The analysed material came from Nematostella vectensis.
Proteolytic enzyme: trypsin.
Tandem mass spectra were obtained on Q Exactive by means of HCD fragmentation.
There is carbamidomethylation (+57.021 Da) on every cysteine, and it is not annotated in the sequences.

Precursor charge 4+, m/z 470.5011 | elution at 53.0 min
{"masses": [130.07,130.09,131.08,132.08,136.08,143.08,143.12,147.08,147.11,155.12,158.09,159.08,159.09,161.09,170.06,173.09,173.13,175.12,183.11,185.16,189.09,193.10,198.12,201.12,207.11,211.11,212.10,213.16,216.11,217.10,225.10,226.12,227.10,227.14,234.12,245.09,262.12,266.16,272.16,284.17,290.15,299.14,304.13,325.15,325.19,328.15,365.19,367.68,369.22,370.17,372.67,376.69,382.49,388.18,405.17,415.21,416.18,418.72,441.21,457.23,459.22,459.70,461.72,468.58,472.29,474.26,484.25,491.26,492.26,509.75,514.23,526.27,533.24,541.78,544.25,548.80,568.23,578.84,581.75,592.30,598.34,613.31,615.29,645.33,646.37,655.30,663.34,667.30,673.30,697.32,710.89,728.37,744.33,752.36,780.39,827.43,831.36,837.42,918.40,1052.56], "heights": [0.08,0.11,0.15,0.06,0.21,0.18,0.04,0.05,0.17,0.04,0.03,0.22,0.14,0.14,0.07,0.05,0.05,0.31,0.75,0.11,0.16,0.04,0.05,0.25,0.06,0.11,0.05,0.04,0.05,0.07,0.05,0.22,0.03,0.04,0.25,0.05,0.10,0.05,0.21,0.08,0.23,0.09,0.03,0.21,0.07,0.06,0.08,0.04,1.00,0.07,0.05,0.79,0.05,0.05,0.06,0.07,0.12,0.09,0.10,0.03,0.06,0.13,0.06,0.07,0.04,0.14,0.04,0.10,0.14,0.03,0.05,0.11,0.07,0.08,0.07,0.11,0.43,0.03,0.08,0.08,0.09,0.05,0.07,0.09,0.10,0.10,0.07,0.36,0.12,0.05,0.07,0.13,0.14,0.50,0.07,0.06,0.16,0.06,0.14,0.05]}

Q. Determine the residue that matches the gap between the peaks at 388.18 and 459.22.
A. Difference 71.04, in line with alanine (A) (residue mass 71.04).

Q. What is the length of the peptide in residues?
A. It contains 17 residues.

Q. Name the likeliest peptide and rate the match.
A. ASQTAPQVLFSHKDPPR
Confidence in the match: 99%

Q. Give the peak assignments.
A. a(2) at 131.08; y(1)-NH3 at 158.09; b(2) at 159.08; y(1) at 175.12; int(PQV) at 325.19; y(3) at 369.22; b(4)-H2O at 370.17; b(4) at 388.18; y(7)++ at 418.72; b(5)-H2O at 441.21; b(5) at 459.22; y(12)+++ at 474.26; y(4) at 484.25; y(8)++ at 492.26; y(9)++ at 548.80; y(10)++ at 598.34; b(7)-NH3 at 667.30; y(12)++ at 710.89
Probably co-isolated: EVNFSSAEEMHK, charge 3, m/z 469.88; its peaks: y(1) at 147.11; y(2) at 284.17; y(3) at 415.21; y(4) at 544.25; y(5) at 673.30; y(6) at 744.33; y(7) at 831.36; y(8) at 918.40